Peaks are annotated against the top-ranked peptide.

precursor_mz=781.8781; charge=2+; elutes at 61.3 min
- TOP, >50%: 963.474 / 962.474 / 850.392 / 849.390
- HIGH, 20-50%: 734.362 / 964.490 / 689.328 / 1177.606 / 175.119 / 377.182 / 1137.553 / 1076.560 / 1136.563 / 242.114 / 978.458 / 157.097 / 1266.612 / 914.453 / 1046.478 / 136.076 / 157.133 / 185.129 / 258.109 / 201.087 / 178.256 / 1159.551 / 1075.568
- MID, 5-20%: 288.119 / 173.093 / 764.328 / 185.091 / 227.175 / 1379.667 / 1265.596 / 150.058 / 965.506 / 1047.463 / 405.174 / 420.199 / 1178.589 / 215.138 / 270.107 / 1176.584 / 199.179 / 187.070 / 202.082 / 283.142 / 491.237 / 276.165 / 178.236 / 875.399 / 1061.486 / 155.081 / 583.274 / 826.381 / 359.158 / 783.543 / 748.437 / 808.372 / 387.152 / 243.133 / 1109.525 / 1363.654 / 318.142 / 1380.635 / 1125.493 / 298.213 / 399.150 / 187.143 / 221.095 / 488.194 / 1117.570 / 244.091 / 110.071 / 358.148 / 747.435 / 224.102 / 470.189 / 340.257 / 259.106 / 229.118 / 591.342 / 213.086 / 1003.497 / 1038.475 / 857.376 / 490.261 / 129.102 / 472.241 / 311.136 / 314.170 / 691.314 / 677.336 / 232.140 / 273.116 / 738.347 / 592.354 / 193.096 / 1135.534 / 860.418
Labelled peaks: 962.474 -> y10; 849.390 -> y9; 734.362 -> y8; 175.119 -> y1; 258.109 -> b3; 201.087 -> b2; 1075.568 -> y11; 288.119 -> internal GET; 173.093 -> a2; 420.199 -> y4; 270.107 -> internal GET-H2O; 1176.584 -> y12; 491.237 -> y5; 583.274 -> b6-H2O; 359.158 -> a4; 387.152 -> b4; 488.194 -> b5; 470.189 -> b5-H2O; 677.336 -> y7; 232.140 -> y2
Rank 1: AEGETIIDGSVAGMGR
Confidence in the match: confident, 99%
Alternatives: none
Modifications: none
Chemical formula: C63H107N19O25S
Error: +0.7 ppm
Matched intensity: 25%
Bonds covered: 12 of 15
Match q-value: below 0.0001

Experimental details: Taxon: Moorella thermoacetica ATCC 39073. Sample conditions: strain: ATCC 39073. The proteins were cleaved with trypsin. Instrument = Orbitrap Fusion Lumos; fragmentation = HCD.